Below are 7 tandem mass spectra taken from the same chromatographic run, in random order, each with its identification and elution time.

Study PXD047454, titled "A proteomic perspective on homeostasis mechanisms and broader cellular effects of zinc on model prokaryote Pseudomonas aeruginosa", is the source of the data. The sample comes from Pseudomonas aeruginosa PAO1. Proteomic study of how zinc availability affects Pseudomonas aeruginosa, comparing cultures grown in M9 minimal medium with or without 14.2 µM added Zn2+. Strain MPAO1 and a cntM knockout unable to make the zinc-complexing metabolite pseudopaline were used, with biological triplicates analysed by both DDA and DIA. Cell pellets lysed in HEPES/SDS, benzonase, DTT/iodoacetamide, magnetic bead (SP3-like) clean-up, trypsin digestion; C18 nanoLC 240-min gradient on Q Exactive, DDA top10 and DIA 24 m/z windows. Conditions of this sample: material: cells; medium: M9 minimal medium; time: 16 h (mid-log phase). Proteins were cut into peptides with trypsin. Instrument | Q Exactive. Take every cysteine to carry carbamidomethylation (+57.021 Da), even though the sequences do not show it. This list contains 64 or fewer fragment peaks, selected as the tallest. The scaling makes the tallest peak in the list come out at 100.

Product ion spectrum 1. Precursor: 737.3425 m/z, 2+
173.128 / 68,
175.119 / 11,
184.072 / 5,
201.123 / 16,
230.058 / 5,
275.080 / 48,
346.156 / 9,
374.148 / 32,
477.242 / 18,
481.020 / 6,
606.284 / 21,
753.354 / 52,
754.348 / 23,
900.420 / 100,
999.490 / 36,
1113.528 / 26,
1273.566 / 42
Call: TVCNVFFENSTR [very high]
Matched peaks:
173.13,a_2
175.12,y_1
201.12,b_2
275.08,int CN
374.15,int VCN
477.24,y_4
606.28,y_5
753.35,y_6
900.42,y_7
999.49,y_8
1113.53,y_9
1273.57,y_10
Recorded at 114.7 min

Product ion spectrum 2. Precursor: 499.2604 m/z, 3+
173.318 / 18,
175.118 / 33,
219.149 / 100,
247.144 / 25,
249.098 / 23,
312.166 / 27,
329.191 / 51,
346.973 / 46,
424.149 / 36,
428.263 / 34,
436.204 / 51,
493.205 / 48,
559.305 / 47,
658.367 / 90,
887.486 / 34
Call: VFPEHEVVMVPGR [very high]
Matched peaks:
175.12,y_1
219.15,a_2
247.14,b_2
312.17,y_3-NH3
329.19,y_3
428.26,y_4
493.21,int PEHE
559.31,y_5
658.37,y_6
Recorded at 98.9 min

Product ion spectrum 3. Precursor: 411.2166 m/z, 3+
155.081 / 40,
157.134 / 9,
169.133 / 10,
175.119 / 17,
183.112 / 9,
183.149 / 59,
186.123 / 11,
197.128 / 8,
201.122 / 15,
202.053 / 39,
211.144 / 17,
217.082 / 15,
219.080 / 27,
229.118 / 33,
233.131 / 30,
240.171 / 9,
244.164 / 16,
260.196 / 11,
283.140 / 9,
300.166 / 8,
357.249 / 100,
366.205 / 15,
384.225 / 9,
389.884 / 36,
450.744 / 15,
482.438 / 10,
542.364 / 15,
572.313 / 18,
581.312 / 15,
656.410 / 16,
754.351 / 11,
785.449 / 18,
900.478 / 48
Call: AM(+15.99)LDENGKPIK [very high]
Matched peaks:
155.08,b_2-CH4SO
219.08,b_2
260.20,y_2
300.17,int NGK
357.25,y_3
384.23,y_7-H2O(2+)
389.88,prec-CH4SO(3+)
450.74,y_8(2+)
542.36,y_5
656.41,y_6
785.45,y_7
900.48,y_8
Recorded at 27.5 min

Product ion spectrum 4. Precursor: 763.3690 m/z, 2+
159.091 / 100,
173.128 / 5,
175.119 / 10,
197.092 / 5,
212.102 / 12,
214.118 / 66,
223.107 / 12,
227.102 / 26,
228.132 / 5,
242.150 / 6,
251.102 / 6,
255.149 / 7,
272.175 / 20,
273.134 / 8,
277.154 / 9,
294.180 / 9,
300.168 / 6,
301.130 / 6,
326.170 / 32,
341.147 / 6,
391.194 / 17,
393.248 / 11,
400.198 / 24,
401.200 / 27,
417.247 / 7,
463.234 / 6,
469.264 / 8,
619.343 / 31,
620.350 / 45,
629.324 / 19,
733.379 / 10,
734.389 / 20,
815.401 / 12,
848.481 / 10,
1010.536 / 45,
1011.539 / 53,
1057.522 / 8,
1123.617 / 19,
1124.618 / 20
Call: SYFAELWPDLER [very high]
Matched peaks:
159.09,Imm-W
175.12,y_1
223.11,a_2
251.10,b_2
326.17,int PDL
417.25,y_3
629.32,y_5
815.40,y_6
1057.52,y_8
Recorded at 184.6 min

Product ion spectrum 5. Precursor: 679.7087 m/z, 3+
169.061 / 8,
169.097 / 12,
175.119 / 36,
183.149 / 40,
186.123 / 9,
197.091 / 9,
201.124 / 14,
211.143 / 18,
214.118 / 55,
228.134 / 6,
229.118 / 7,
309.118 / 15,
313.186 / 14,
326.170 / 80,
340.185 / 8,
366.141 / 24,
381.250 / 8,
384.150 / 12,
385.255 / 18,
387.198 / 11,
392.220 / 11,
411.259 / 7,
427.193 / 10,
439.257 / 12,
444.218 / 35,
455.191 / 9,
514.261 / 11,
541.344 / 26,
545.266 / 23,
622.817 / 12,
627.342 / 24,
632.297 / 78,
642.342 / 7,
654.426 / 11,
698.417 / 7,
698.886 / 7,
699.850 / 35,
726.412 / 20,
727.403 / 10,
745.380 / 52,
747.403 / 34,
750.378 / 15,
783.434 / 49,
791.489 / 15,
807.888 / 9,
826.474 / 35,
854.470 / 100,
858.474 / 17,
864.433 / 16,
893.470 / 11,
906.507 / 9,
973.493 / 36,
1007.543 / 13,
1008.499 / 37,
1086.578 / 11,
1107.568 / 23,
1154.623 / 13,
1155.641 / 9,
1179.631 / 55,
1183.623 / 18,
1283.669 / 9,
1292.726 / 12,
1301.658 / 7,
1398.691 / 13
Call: RVEELVGAPIDIISTGPDR [high]
Matched peaks:
169.10,int AP
175.12,y_1
183.15,int PI-CO
201.12,int IS
211.14,int PI
228.13,int VGA
229.12,int VE
326.17,int PID
387.20,y_3
392.22,b_7(2+)
427.19,y_4-NH3
439.26,int PIDI
444.22,y_4
514.26,b_4
545.27,y_5
627.34,b_5
632.30,y_6
698.42,a_6
726.41,b_6
745.38,y_7
783.43,b_7
826.47,a_8
854.47,b_8
973.49,y_9
1086.58,y_10
1179.63,b_11
1183.62,y_11
1292.73,b_12
Likely co-fragmented peptide: VNVIDTPGHVDFTIEVER (3+, m/z 680.68): b_2 214.12, b_3 313.19, b_6 642.34, y_7 893.47, y_8 1008.50, y_9 1107.57, y_12 1398.69
Recorded at 145.4 min

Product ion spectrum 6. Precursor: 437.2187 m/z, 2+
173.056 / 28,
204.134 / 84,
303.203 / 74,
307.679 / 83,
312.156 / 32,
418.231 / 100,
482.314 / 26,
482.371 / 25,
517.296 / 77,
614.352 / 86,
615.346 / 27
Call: GDSPVDVGK [very high]
Matched peaks:
173.06,b_2
204.13,y_2
303.20,y_3
307.68,y_6(2+)
312.16,int PVD
418.23,y_4
517.30,y_5
614.35,y_6
Recorded at 31.5 min

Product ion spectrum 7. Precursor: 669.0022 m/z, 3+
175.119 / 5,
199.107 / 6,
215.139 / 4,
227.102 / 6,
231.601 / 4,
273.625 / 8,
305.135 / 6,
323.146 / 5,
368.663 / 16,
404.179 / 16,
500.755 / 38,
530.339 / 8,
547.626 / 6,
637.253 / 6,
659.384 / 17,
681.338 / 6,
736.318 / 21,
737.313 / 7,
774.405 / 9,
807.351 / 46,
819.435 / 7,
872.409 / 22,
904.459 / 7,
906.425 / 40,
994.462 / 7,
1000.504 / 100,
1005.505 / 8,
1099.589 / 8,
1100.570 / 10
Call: HANPCGVAVVPEDEGGIRK [very high]
Matched peaks:
199.11,int PE-CO
227.10,int PE
305.14,b_3-H2O
323.15,b_3
368.66,b_7(2+)
404.18,b_8(2+)
500.76,y_9(2+)
530.34,y_5
637.25,b_6
659.38,y_6
736.32,b_7
774.41,y_7
807.35,b_8
906.43,b_9
1000.50,y_9
1005.51,b_10
Recorded at 67.2 min